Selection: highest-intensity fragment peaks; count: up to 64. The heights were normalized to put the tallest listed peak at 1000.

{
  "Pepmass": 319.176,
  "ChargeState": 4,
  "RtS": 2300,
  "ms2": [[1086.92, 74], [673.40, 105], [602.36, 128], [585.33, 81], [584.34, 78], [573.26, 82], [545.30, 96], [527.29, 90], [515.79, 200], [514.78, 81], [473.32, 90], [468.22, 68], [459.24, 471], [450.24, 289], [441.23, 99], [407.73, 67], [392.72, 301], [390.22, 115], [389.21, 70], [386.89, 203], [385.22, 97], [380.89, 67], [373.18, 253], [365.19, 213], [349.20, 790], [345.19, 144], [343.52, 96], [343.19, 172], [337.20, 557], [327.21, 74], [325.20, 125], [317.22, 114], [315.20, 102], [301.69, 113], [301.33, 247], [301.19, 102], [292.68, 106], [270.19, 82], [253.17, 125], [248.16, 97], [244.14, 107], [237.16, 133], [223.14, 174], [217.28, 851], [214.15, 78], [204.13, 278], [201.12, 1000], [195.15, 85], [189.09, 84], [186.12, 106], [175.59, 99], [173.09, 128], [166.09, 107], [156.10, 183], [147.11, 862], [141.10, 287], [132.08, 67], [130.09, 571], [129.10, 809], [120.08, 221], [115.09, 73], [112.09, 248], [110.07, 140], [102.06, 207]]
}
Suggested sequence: DIRSEAERLGK (firm, 99%)
Mods: none; Share of listed intensity explained: 56%; Cleavages seen: 9 of 10; Neutral mass: 1272.675 Da; Order not fixed by the main ion series: S4-E5
Peak assignments: 147.11 y1, 204.13 y2, 317.22 y3, 473.32 y4, 237.16 y4^2, 602.36 y5, 301.69 y5^2, 673.40 y6, 337.20 y6^2, 349.20 y9^3, 386.89 y10^3, 385.22 b3, 129.10 y1-18, 130.09 y1-17, 186.12 y2-18, 584.34 y5-18, 585.33 y5-17, 292.68 y5-18^2, 392.72 y7-18^2, 514.78 y9-17^2, 201.12 a2, 244.14 int RS, 270.19 int IR, 373.18 int RSE, 102.06 imm(E), 112.09 imm(R-17)

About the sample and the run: Biological source: Mus musculus. The sample: strain: C57BL/10J; extract: SDS lysate, MED FASP LysC and trypsin digest. The sample was digested using trypsin. These are HCD spectra acquired on Q Exactive HF.